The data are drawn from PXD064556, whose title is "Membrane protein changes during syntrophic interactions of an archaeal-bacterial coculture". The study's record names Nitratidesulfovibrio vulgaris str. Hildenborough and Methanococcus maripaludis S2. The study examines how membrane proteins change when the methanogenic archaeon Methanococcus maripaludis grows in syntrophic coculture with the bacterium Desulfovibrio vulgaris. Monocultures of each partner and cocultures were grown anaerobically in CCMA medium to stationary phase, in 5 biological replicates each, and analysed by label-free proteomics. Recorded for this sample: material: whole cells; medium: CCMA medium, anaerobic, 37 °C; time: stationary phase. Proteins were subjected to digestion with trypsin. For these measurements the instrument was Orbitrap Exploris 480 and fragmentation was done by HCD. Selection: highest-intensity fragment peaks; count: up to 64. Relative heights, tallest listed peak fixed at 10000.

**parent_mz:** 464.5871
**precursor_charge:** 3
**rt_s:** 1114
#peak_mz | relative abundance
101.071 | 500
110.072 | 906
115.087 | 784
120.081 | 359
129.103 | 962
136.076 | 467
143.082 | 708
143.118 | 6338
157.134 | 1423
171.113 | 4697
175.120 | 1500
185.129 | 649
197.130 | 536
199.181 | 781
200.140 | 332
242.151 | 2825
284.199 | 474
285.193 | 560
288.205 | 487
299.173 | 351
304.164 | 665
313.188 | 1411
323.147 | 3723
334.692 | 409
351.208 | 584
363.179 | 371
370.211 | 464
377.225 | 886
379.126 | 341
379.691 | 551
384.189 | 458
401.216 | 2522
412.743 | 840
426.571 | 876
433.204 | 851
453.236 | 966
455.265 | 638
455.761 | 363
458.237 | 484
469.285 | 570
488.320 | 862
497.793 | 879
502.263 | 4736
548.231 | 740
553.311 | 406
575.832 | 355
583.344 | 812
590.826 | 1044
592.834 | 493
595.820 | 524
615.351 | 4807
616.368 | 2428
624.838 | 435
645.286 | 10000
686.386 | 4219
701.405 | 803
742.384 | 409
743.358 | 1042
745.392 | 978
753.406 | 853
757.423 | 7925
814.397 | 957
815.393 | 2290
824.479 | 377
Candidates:
1. NPGEGLAHQSLLR [strong]
Modifications: none; Calculated monoisotopic mass: 1390.7317 Da; Precursor error: +5.6 ppm; Explained intensity: 11%; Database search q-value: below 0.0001; From protein: Sensory/regulatory protein RpfC (DVU_3045, Q726R1); Position in protein: 8-20; Organism: Nitratidesulfovibrio vulgaris; Order not shown by the fragments: G3-E4, H8-Q9, S10-L11
Interpreted peaks:
- 175.120: y1
- 288.205: y2
- 488.320: y4
- 377.225: y6++
- 824.479: y7
- 412.743: y7++
- 469.285: y8++
- 497.793: y9++
- 590.826: y11++
- 426.571: y12+++
- 553.311: y10-H2O++
- 101.071: Q immonium
- 110.072: H immonium
Probably mixed in: GIAALTPER (2+, m/z 464.27): b2 171.113, b3 242.151, y2 304.164, b4 313.188, y3 401.216, y4 502.263, y5 615.351, y6 686.386, y7 757.423